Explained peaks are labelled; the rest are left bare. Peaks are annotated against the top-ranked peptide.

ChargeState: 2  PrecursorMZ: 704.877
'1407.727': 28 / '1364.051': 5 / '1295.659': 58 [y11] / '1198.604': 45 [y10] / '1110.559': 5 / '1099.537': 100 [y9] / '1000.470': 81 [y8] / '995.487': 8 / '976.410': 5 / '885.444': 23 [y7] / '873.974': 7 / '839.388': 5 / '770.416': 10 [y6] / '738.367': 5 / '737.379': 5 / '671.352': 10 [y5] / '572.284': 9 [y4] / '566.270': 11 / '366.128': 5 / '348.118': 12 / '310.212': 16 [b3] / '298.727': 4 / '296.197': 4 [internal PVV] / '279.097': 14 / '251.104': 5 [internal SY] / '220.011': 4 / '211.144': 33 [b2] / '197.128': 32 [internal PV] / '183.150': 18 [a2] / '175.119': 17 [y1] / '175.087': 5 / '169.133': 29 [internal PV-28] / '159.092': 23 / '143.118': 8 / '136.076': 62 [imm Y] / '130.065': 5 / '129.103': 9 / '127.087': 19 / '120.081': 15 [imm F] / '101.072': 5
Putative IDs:
1) LPVVDDVVFSYR (very high)
PTMs: none; Formula: C66H101N15O19; Explained intensity: 75%; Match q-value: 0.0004; From protein: RNA-directed DNA polymerase (PA0715, Q9I5L3); Protein's organism: Pseudomonas aeruginosa; Precursor neutral mass: 1407.739 Da

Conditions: This sample is of Pseudomonas aeruginosa BWHPSA046 origin. Sample conditions: strain: PAO1; material: total cell lysate; extract: streptavidin enrichment of desthiobiotin-clicked proteins. Proteins were cut into peptides with trypsin. The instrument was Q Exactive Plus. These are deconvoluted peaks, so an ion of higher charge, the precursor included, can appear at its 1+ m/z.